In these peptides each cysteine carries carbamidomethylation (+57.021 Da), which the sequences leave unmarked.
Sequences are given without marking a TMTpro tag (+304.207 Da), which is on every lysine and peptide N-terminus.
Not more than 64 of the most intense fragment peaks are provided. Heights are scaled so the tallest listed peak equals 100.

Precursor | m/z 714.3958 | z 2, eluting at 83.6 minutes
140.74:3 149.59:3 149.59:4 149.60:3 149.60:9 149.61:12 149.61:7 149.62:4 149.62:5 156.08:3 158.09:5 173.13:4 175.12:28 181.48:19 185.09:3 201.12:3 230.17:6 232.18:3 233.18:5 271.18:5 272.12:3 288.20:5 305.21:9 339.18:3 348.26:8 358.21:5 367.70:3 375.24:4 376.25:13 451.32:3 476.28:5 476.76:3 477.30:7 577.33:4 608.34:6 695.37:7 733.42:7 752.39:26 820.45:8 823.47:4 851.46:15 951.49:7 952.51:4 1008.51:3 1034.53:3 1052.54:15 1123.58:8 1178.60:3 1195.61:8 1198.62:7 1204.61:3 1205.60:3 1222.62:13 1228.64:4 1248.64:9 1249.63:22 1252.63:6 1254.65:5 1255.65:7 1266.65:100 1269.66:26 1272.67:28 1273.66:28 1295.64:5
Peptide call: ATMSGVTTSLR, secure
Calculated mass: 1426.7775 Da; Matched intensity: 33%; Cleavages seen: 10 of 10; Cleavage: one end was not made by the enzyme
Interpreted peaks: y1-17 = 158.09; y1 = 175.12; y2-17 = 271.18; y2 = 288.20; cleaved tag = 305.21; a1 = 348.26; y3-17 = 358.21; y3 = 375.24; b1 = 376.25; y4 = 476.28; b2 = 477.30; y5 = 577.33; b3 = 608.34; b4 = 695.37; y7 = 733.42; b5 = 752.39; y8 = 820.45; a6 = 823.47; b6 = 851.46; y9 = 951.49; b7 = 952.51; y10-18 = 1034.53; y10 = 1052.54

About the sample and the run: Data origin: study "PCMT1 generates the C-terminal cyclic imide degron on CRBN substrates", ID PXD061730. Organisms in this study: Homo sapiens and Mus musculus. Protein digestion was performed with trypsin. Fragmentation was carried out by HCD, with Orbitrap Eclipse as the instrument.